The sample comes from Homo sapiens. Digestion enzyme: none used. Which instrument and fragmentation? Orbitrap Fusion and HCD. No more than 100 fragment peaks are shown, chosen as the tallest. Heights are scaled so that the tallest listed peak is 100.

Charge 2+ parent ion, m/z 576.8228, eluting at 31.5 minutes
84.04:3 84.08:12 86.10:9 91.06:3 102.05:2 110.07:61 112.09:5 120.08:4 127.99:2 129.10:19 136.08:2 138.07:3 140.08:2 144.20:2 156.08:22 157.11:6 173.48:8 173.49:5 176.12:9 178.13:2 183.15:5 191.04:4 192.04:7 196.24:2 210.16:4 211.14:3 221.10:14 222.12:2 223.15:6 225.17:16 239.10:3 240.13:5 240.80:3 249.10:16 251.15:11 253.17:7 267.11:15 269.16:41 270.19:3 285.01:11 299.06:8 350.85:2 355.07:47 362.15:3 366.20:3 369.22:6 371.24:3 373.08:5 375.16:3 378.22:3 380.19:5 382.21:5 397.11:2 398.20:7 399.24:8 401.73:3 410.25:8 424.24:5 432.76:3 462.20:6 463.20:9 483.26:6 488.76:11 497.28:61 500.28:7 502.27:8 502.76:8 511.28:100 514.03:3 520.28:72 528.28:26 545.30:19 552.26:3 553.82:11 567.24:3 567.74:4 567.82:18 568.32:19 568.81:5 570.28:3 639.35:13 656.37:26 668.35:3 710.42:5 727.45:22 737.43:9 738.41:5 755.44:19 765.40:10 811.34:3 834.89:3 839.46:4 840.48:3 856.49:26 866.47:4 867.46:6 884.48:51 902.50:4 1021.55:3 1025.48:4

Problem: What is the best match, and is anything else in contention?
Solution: RLEEKVEHL, 99%

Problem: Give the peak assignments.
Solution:
ion	m/z
b8^2	511.28
imm H	110.07
y4	497.28
b7	884.48
y2	269.16
b5	656.37
a7	856.49
b4	528.28
a6	727.45
p-18^2 iso1	568.32
b6	755.44
p-18^2	567.82
internal-EH-18	249.10
internal-EH	267.11
b5-17	639.35
imm K-17	84.08
y2-18	251.15
b6-18	737.43
imm L/I	86.10
b8-17^2	502.76
b3	399.24
b8-18^2	502.27
y3	398.20
a4	500.28
b2-17	253.17
b6-18^2	369.22
b7-17	867.46
b3-17	382.21
b6-17	738.41
y4-18^2	240.13
imm R-17	112.09
y3-18	380.19
b7-18	866.47
b6^2	378.22
a3	371.24
imm E-18	84.04
b2	270.19
imm E	102.05

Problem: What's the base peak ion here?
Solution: Peak m/z 511.28 -> b8^2: the first 8 residues (RLEEKVEH), charge 2+.

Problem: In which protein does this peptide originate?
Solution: Large ribosomal subunit protein mL42 (MRPL42, Q9Y6G3), residues 95 to 103.